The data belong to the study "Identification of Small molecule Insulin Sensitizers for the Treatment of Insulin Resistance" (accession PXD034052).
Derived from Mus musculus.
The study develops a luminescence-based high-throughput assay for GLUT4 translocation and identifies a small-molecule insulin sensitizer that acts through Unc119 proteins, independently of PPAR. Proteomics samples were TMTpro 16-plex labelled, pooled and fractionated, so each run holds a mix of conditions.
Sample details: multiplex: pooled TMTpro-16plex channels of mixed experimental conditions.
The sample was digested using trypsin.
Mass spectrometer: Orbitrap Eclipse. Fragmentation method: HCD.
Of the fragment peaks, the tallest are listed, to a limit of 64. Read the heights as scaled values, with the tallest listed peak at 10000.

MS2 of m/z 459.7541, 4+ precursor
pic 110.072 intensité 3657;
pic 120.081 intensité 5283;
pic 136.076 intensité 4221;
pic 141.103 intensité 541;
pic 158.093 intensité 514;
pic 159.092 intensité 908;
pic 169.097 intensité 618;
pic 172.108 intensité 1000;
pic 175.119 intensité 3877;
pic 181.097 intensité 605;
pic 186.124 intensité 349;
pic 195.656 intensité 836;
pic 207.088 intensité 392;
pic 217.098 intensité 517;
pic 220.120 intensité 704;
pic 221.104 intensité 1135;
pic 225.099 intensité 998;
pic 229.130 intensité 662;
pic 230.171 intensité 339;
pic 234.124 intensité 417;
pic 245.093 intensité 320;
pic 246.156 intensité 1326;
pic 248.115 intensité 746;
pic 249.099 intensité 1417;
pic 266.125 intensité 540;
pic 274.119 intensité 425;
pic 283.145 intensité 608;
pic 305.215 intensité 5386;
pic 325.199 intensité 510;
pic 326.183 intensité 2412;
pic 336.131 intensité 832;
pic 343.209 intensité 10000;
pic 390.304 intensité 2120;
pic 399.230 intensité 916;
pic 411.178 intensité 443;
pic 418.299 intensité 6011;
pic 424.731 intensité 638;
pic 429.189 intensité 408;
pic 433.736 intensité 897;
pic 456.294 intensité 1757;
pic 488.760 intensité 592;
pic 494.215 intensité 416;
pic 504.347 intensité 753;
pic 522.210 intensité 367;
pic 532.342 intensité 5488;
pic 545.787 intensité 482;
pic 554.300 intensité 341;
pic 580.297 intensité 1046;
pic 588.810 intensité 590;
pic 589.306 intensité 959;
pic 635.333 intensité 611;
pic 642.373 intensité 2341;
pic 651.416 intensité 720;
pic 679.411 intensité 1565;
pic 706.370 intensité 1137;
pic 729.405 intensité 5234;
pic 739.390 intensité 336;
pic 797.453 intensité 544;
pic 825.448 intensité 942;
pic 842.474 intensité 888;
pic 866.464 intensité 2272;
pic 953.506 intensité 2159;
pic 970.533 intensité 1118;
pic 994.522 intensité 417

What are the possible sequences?
- [TMTpro]-LNFYQHSWLPAR (99%)

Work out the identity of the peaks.
110.072  H immonium
120.081  F immonium
136.076  Y immonium
141.103  int PA-CO
158.093  y1-NH3
159.092  W immonium
169.097  int PA
172.108  y3 2+
175.119  y1
207.088  int HS-H2O
225.099  int HS
229.130  y2-NH3
246.156  y2
266.125  int QH
274.119  int SW
305.215  cleaved tag
325.199  y3-H2O
326.183  y3-NH3
343.209  y3
390.304  a1
411.178  int HSW
418.299  b1
424.731  y7-H2O 2+
429.189  int YQH
433.736  y7 2+
456.294  y4
488.760  y8-H2O 2+
504.347  a2
532.342  b2
545.787  b6-NH3 2+
554.300  b6 2+
588.810  b7-H2O 2+
589.306  b7-NH3 2+
642.373  y5
651.416  a3
679.411  b3
729.405  y6
825.448  b4-NH3
842.474  b4
866.464  y7
953.506  b5-NH3
970.533  b5
994.522  y8

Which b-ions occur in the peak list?
b1, b2, b3, b4, b5 and b6.

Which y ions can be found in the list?
y1, y2, y3, y4, y5, y6, y7 and y8.